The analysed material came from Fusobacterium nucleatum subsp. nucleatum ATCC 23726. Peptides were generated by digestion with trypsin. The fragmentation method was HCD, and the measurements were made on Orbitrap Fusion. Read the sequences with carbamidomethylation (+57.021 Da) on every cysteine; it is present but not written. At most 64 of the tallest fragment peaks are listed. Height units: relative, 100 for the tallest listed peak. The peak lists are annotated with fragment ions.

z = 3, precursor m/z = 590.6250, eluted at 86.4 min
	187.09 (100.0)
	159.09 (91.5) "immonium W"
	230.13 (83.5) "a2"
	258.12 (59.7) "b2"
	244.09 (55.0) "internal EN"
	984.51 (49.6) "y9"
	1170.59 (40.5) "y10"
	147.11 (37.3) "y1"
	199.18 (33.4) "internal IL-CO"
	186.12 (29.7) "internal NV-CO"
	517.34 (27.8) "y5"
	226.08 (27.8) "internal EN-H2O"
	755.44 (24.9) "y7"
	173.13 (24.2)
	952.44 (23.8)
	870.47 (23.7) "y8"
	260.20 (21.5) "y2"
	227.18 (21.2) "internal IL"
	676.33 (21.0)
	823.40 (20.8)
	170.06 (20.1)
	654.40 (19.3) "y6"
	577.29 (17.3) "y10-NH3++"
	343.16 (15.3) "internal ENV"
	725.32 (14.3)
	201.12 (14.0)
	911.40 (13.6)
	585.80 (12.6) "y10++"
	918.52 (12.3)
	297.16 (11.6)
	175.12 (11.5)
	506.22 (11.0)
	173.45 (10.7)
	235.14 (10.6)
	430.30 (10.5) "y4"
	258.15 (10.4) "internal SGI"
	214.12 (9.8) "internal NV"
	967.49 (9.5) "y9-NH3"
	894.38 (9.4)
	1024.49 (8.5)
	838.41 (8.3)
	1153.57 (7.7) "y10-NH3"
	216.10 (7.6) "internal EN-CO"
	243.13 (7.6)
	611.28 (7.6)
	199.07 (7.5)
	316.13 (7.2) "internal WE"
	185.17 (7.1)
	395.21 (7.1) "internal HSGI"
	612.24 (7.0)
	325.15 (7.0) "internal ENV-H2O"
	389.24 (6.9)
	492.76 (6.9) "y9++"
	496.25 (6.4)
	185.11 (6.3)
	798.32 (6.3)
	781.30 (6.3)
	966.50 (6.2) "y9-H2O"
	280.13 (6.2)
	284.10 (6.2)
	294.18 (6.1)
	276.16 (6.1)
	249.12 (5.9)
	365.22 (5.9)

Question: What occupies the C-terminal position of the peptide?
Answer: Lysine, symbol K.

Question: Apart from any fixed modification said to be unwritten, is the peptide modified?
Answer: No, none.

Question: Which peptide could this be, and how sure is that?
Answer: AWENVWNDTHSGILK [0.99]

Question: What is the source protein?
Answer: AraC family transcriptional regulator (HMPREF0397_0286, D5RAQ1), residues 101 to 115.

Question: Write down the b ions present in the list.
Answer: b2.